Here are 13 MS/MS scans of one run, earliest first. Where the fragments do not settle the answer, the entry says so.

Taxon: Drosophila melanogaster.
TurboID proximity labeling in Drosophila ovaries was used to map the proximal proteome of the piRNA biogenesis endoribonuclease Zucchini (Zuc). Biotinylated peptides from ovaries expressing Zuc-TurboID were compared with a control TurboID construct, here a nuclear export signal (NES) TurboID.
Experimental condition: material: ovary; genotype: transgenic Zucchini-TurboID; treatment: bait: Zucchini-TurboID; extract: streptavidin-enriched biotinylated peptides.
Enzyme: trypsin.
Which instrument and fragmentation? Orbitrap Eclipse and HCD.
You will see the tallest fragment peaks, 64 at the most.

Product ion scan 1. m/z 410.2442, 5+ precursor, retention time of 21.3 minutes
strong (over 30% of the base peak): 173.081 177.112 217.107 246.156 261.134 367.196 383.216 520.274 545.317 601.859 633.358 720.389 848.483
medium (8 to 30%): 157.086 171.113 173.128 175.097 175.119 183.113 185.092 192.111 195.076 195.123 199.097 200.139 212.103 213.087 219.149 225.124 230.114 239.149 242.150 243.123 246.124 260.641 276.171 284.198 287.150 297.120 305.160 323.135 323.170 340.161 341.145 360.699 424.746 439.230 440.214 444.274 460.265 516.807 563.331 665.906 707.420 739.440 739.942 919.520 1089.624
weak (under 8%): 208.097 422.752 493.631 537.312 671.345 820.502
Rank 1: LQTQVFKLGLAKSIHHAR (99%)
Cleavages seen: 14 of 17; Taxon: Drosophila melanogaster
Annotation: int(LG) = 171.113, y1 = 175.119, y3^2 = 192.111, int(AK) = 200.139, int(QT-H2O) = 212.103, b2-NH3 = 225.124, int(QT) = 230.114, b2 = 242.150, y2 = 246.156, y4^2 = 260.641, int(FK) = 276.171, int(LGL) = 284.198, y6^2 = 360.699, y3 = 383.216, y7^2 = 424.746, y12^3 = 444.274, y8^2 = 460.265, y9^2 = 516.807, y4 = 520.274, y10^2 = 545.317, y11^2 = 601.859, y5 = 633.358, y12^2 = 665.906, y6 = 720.389, y13^2 = 739.440, y13^2 M+1 = 739.942, y7 = 848.483, y8 = 919.520, y10 = 1089.624

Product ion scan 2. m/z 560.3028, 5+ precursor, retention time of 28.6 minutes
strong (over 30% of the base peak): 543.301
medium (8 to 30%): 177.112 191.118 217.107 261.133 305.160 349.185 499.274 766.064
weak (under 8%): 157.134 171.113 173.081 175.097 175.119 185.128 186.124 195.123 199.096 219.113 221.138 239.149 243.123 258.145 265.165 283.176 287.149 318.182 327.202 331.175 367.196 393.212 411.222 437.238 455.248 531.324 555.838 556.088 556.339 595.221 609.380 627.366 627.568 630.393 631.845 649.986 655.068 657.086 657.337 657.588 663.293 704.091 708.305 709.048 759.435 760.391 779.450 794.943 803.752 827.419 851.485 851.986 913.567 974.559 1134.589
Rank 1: AFVAIGDNNGHIGLGVKC(+57.02)SKEVATAIR (99%)
Cleavages seen: 13 of 26; Taxon: Drosophila melanogaster
Annotation: y1 = 175.119, a2 = 191.118, b2 = 219.113, b3 = 318.182, y5 = 531.324, y6 = 630.393, y11^2 = 631.845, y7 = 759.435, y22^3 = 766.064, y15^2 = 794.943, y23^3 = 803.752, y16^2 = 851.485, y16^2 M+1 = 851.986, y9 = 974.559, y10 = 1134.589

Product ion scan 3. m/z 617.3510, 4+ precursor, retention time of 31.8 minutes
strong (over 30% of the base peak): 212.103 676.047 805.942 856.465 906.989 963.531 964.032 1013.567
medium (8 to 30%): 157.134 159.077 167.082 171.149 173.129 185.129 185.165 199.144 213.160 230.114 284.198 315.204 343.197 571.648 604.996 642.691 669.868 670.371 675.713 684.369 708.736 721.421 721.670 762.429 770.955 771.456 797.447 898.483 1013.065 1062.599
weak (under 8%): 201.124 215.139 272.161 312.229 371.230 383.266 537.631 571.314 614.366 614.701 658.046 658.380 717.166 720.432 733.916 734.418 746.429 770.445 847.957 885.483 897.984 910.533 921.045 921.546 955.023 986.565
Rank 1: ASAIVVITTSGKSAFQVSKYRPR (99%)
Cleavages seen: 11 of 22; Taxon: Drosophila melanogaster
Annotation: int(AI-CO) = 157.134, b2 = 159.077, int(VV-CO) = 171.149, int(AI) = 185.129, int(IV-CO) = 185.165, int(VV) = 199.144, b3-H2O = 212.103, int(IV) = 213.160, int(IT) = 215.139, b3 = 230.114, int(SAI) = 272.161, int(AIV) = 284.198, int(IVV) = 312.229, a4 = 315.204, b4 = 343.197, int(SAIV) = 371.230, int(AIVV) = 383.266, y14^3 = 537.631, y15^3 = 571.314, y15^3 M+1 = 571.648, y16^3 = 604.996, y17^3 = 642.691, y11^2 = 669.868, y11^2 M+1 = 670.371, y18^3 = 675.713, y18^3 M+1 = 676.047, y19^3 = 708.736, y12^2 = 733.916, y12^2 M+1 = 734.418, y20^3 = 746.429, y13^2 = 762.429, y14^2 = 805.942, y15-NH3^2 = 847.957, y15^2 = 856.465, y16-H2O^2 = 897.984, y16-NH3^2 = 898.483, y16^2 = 906.989, y17-NH3^2 = 955.023, y17^2 = 963.531, y17^2 M+1 = 964.032, y18^2 = 1013.065, y18^2 M+1 = 1013.567, y19^2 = 1062.599

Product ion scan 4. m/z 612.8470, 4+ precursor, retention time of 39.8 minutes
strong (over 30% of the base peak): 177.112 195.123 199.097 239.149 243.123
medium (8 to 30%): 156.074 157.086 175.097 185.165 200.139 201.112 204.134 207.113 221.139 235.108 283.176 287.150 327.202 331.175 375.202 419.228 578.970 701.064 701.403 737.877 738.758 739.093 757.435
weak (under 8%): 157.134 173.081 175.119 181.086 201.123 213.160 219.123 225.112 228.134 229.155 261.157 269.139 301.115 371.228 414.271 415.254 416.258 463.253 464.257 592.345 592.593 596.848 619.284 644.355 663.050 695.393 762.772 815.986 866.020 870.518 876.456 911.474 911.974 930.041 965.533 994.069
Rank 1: YALNGAEVTKIVM(+15.99)QRLVKVDGK (90%)
Cleavages seen: 6 of 21; Taxon: Drosophila melanogaster
Annotation: y2 = 204.134, a2 = 207.113, b2 = 235.108, y7-NH3^2 = 371.228, precursor-CH4SO^4 = 596.848, y18^3 = 663.050, y19^3 = 701.064, y19^3 M+1 = 701.403, y20^3 = 738.758, y20^3 M+1 = 739.093, y14^2 = 815.986, y16^2 = 930.041, y18^2 = 994.069

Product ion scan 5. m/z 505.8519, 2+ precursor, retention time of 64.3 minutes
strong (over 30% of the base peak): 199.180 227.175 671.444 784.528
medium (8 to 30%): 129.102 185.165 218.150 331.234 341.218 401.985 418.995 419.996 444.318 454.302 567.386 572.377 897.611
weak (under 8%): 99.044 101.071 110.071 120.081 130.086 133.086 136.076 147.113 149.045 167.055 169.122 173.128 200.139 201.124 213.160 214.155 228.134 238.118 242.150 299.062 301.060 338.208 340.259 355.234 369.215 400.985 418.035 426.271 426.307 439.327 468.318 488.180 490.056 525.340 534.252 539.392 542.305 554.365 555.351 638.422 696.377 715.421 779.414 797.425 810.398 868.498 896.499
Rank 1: ILLVQLLAK (99%)
Cleavages seen: 8 of 8; Taxon: Drosophila melanogaster
Annotation: Q immonium = 101.071, y1-H2O = 129.102, y1-NH3 = 130.086, y1 = 147.113, int(LV-CO) = 185.165, a2 = 199.180, y2-H2O = 200.139, y2-NH3 = 201.124, int(LV) = 213.160, int(QL-CO) = 214.155, y2 = 218.150, b2 = 227.175, int(VQ) = 228.134, int(QL) = 242.150, y3 = 331.234, b3 = 340.259, int(LVQ) = 341.218, int(QLL) = 355.234, int(QLLA) = 426.271, y4-H2O = 426.307, b4 = 439.327, y4 = 444.318, int(LLVQ) = 454.302, a5 = 539.392, y5-NH3 = 555.351, b5 = 567.386, y5 = 572.377, y6 = 671.444, y7 = 784.528, y8 = 897.611

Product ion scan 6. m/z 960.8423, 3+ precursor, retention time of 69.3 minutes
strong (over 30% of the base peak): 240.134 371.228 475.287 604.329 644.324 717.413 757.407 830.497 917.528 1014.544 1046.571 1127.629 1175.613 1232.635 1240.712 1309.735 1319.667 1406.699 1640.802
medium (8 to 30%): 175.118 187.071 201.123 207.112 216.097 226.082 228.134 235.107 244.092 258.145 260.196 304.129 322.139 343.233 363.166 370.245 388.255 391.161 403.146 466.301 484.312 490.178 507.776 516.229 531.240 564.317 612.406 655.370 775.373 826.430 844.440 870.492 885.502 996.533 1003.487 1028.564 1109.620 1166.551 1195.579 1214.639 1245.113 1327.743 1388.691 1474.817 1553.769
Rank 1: GTVLIKSADELLSFSSGEESLLESQIK (99%)
Cleavages seen: 21 of 26; Taxon: Drosophila melanogaster
Annotation: int(AD) = 187.071, int(TV) = 201.123, int(SF-CO) = 207.112, int(SQ) = 216.097, int(SF) = 235.107, b3-H2O = 240.134, b3 = 258.145, y2 = 260.196, int(SFS-H2O) = 304.129, int(SFS) = 322.139, a4 = 343.233, y3-H2O = 370.245, b4 = 371.228, y3 = 388.255, int(SADE) = 403.146, b5-H2O = 466.301, y4 = 475.287, b5 = 484.312, b10^2 = 507.776, b11^2 = 564.317, y5 = 604.329, b6 = 612.406, b13-H2O^2 = 655.370, y6 = 717.413, y7 = 830.497, b17-H2O^2 = 844.440, b9 = 885.502, y8 = 917.528, b10-H2O = 996.533, b10 = 1014.544, y9-H2O = 1028.564, y9 = 1046.571, b11-H2O = 1109.620, b11 = 1127.629, y10 = 1175.613, y11 = 1232.635, b12 = 1240.712, b13-H2O = 1309.735, y12 = 1319.667, b13 = 1327.743, y13-H2O = 1388.691, y13 = 1406.699, b14 = 1474.817, y14 = 1553.769, y15 = 1640.802

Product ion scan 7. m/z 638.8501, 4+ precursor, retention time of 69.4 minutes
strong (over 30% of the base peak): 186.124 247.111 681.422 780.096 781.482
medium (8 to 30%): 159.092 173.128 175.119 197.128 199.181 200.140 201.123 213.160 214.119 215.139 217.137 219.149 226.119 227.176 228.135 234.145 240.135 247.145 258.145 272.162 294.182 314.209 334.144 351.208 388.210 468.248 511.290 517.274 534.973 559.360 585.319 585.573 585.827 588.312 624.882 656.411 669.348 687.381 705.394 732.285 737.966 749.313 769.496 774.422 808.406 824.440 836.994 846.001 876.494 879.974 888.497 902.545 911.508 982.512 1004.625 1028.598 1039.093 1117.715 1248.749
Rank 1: VFNDSGEIESIIMLGQKAVVKFK (99%)
Cleavages seen: 11 of 22; Taxon: Drosophila melanogaster
Annotation: a2 = 219.149, b2 = 247.145, y2 = 294.182, int(SII) = 314.209, y10^2 = 559.360, y11^2 = 624.882, y12^2 = 681.422, b7-NH3 = 732.285, y13^2 = 737.966, b7 = 749.313, y14^2 = 781.482, y15-H2O^2 = 836.994, y15^2 = 846.001, y16^2 = 902.545, y9 = 1004.625, y19^2 = 1039.093, y10 = 1117.715, y11 = 1248.749

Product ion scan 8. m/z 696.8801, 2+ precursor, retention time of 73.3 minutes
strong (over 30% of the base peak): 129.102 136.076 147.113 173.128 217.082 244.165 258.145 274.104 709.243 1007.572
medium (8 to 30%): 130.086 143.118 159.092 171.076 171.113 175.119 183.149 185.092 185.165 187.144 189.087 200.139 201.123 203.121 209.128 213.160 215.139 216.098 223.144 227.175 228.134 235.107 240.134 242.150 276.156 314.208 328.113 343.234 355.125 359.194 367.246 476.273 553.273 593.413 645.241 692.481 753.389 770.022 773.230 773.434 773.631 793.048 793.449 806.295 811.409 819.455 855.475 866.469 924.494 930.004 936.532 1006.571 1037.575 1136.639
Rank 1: SEGIAGFFAGLVPK (90%)
Cleavages seen: 6 of 13; Taxon: Drosophila melanogaster
Annotation: y1-H2O = 129.102, y1-NH3 = 130.086, y1 = 147.113, a2 = 189.087, b2 = 217.082, y2 = 244.165, b3 = 274.104, y3 = 343.234, y10 = 1006.571

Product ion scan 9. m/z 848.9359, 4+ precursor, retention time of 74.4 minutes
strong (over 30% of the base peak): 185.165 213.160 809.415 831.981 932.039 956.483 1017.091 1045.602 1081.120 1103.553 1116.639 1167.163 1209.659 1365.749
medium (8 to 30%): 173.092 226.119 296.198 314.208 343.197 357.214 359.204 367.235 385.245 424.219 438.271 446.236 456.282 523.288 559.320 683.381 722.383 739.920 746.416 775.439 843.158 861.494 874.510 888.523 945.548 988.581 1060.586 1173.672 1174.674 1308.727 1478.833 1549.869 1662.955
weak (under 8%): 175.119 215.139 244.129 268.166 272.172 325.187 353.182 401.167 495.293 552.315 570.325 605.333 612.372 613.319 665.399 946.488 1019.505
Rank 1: ATAPTSDVLYVALTSKPDGTSTLFFSYLSSPR (90%)
Cleavages seen: 12 of 31
Annotation: b2 = 173.092, y1 = 175.119, b3-H2O = 226.119, b3 = 244.129, y2 = 272.172, y6-NH3^2 = 353.182, y3 = 359.204, int(PTSD) = 401.167, b5-H2O = 424.219, y4 = 446.236, y5 = 559.320, int(PTSDVL) = 613.319, y6 = 722.383, y7 = 809.415, y8 = 956.483, b10 = 1019.505, y9 = 1103.553
Likely interfering peptide: VLTAAGGLSLLALGVYTAKGATGVVSR (3+, m/z 849.16): b2 = 213.160, b3 = 314.208, b4 = 385.245, b5 = 456.282, b7 = 570.325, y8 = 746.416, y9 = 874.510, y10 = 945.548, y12 = 1209.659, y13 = 1308.727, y14 = 1365.749, y15 = 1478.833, y16 = 1549.869, y17 = 1662.955

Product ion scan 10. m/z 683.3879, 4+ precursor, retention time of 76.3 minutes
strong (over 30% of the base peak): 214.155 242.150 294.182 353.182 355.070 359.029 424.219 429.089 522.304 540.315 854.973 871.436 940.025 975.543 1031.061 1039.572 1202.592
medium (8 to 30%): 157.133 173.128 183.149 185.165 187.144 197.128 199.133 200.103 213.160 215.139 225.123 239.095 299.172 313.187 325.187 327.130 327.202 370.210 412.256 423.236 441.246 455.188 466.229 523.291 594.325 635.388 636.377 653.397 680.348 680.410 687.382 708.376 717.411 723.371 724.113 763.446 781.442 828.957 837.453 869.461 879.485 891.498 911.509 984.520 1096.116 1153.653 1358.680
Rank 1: QIQAVIQAGIFQQLRTVLEKGDFK (99%)
Cleavages seen: 14 of 23; Taxon: Drosophila melanogaster
Annotation: int(VI-CO) = 185.165, int(QA) = 200.103, int(VI) = 213.160, a2 = 214.155, b2-NH3 = 225.123, b2 = 242.150, y2 = 294.182, int(QAV) = 299.172, int(IQA) = 313.187, b3-NH3 = 353.182, b3 = 370.210, int(IQAV) = 412.256, b4-H2O = 423.236, b4-NH3 = 424.219, b4 = 441.246, y4 = 466.229, b5-H2O = 522.304, b5-NH3 = 523.291, b5 = 540.315, y5 = 594.325, b6-H2O = 635.388, b6-NH3 = 636.377, b6 = 653.397, y12^2 = 717.411, y6 = 723.371, b7-H2O = 763.446, y14^2 = 854.973, b9-H2O = 891.498, y15^2 = 911.509, y16^2 = 940.025, y17^2 = 975.543, y18-NH3^2 = 1031.061, y18^2 = 1039.572, y19^2 = 1096.116

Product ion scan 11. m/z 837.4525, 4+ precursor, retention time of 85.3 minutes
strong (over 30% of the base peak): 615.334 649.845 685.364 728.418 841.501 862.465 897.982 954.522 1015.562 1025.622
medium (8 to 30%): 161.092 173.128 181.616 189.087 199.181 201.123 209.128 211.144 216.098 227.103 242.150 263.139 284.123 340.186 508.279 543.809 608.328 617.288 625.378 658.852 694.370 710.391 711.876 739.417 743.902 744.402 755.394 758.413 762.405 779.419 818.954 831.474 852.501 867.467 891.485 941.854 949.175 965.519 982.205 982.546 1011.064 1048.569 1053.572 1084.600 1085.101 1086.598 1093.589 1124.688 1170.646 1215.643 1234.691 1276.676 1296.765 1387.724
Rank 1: STNTNVYVKTAFLIASLTSIEKSVRDDFVK (99%)
Cleavages seen: 15 of 29; Taxon: Drosophila melanogaster
Annotation: a2 = 161.092, b2 = 189.087, y4 = 508.279, b6 = 617.288, y12^2 = 711.876, y13^2 = 762.405, y14^2 = 818.954, y15^2 = 862.465, y16^2 = 897.982, y17^2 = 954.522, y18^2 = 1011.064, y27^3 = 1015.562, y28^3 = 1053.572, y19^2 = 1084.600, y19^2 M+1 = 1085.101, y9 = 1093.589, y21^2 = 1170.646, y22^2 = 1234.691
Likely interfering peptide: AGQRIVNLYAETAVALLLPELEK (3+, m/z 837.81): y5 = 615.334, b6 = 625.378, y6 = 728.418, b7 = 739.417, y7 = 841.501, b8 = 852.501, y9 = 1025.622, b10 = 1086.598, y10 = 1124.688, b11 = 1215.643, b13 = 1387.724

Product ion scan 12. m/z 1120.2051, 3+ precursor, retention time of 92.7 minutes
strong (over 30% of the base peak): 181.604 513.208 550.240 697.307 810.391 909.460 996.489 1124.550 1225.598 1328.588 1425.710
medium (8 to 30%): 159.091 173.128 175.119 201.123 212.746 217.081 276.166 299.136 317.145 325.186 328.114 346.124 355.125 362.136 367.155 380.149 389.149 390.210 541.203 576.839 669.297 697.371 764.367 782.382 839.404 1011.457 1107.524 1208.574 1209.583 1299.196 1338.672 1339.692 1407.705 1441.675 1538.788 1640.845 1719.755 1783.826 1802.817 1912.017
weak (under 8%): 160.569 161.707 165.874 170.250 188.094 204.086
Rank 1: (-17.03)-QENWKLGTLC(+57.02)DLYDTLSITQSVIFC(+57.02)NTR (99%)
Cleavages seen: 21 of 27
Annotation: W immonium = 159.091, int(LS-CO) = 173.128, y1 = 175.119, int(LS) = 201.123, int(DT) = 217.081, y2 = 276.166, int(TQS-H2O) = 299.136, int(TQS) = 317.145, b3 = 355.125, int(LC(+57.02)D) = 389.149, y3 = 390.210, a4 = 513.208, b4 = 541.203, y4 = 550.240, b5 = 669.297, y5 = 697.307, b6-H2O = 764.367, b6 = 782.382, y6 = 810.391, b7 = 839.404, y7 = 909.460, y8 = 996.489, y9-NH3 = 1107.524, y9 = 1124.550, y10-NH3 = 1208.574, y10-NH3 M+1 = 1209.583, y10 = 1225.598, b11 = 1328.588, y11 = 1338.672, y12-H2O = 1407.705, y12 = 1425.710, b12 = 1441.675, y13 = 1538.788, b14 = 1719.755, b15-H2O = 1802.817

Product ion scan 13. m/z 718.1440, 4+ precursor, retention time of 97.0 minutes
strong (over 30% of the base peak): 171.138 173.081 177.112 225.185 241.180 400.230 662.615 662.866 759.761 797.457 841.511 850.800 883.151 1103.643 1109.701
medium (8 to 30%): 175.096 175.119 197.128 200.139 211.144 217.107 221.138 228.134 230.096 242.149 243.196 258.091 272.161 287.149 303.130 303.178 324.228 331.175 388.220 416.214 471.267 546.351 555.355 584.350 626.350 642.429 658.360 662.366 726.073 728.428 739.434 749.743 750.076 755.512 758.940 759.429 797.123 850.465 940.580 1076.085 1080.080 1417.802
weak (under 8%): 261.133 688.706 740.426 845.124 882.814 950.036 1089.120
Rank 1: (-17.03)-QIPC(+57.02)ITTMLTRILRFSDKQLAPAGR (60%); alternatively none of these (40%)
Annotation: y1 = 175.119, a2 = 197.128, y3 = 303.178, y4 = 400.230, y5 = 471.267, y6 = 584.350